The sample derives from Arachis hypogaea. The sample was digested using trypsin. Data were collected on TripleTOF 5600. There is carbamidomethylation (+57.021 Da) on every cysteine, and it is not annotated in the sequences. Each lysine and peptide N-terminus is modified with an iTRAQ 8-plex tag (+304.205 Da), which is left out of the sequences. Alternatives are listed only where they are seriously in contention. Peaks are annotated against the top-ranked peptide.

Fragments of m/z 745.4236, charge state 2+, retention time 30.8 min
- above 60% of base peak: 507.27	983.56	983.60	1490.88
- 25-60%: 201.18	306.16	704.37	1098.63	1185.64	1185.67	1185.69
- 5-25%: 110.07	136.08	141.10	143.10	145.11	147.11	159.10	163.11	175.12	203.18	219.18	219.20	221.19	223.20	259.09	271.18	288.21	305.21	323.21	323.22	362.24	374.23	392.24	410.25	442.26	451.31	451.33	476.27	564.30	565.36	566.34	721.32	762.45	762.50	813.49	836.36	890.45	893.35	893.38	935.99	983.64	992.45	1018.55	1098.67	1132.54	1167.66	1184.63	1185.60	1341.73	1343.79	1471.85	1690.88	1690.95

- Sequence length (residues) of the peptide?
  Number of residues: 11.

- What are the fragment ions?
  - y1, 175.12
- y2, 288.21
- y7, 813.49
- y9, 983.60
- y10, 1098.63
- b1, 392.24
- b2, 507.27
- b3, 564.30
- b7, 1018.55
- y2-NH3, 271.18
- b9-NH3, 1185.64
- tag ion, 305.21

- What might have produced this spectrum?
  SN(deam)GLQNVLALR
Posterior probability: 99%

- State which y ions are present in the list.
  y1, y2, y7, y9 and y10.

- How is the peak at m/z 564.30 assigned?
  The annotation at m/z 564.30 is b3, which stands for the first 3 residues (SNG), charge 1+.

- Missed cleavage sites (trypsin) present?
  The peptide contains none.

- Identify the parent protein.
  Methylenetetrahydrofolate reductase (Ahy_A01g003736, A0A445ETR1), residues 103 to 113; number of other genes with the same peptide: 1.